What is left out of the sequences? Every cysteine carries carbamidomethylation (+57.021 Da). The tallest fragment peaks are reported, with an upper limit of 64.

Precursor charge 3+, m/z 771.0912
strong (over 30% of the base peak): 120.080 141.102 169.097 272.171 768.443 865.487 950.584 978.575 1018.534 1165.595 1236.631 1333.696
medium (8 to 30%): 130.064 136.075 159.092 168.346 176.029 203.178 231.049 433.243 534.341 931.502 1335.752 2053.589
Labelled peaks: 120.080 imm. F; 136.075 imm. Y; 141.102 int(PA-28); 169.097 int(PA); 433.243 b9(2+); 534.341 y4; 768.443 y6; 865.487 b9; 931.502 y7; 978.575 b10; 1018.534 y8; 1165.595 y9; 1236.631 y10; 1333.696 y11
Candidates:
1. PLRPGSSLGLPAFSYSFFVIR (90%)
Monoisotopic mass: 2310.2525 Da; Mass error: -0.3 ppm; Share of listed intensity explained: 64%; Cleavages seen: 8 of 20; Species: Homo sapiens; Order taken from the database: P1-G9, S16-F17, F18-R21

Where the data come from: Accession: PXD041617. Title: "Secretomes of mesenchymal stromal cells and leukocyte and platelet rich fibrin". In terms of species, the sample is from Homo sapiens. Sample details: material: L-PRF conditioned medium; extract: conditioned medium, 3 kDa ultrafiltration. Proteolysis was carried out with trypsin. The fragmentation method was HCD, and the measurements were made on LTQ Orbitrap Elite.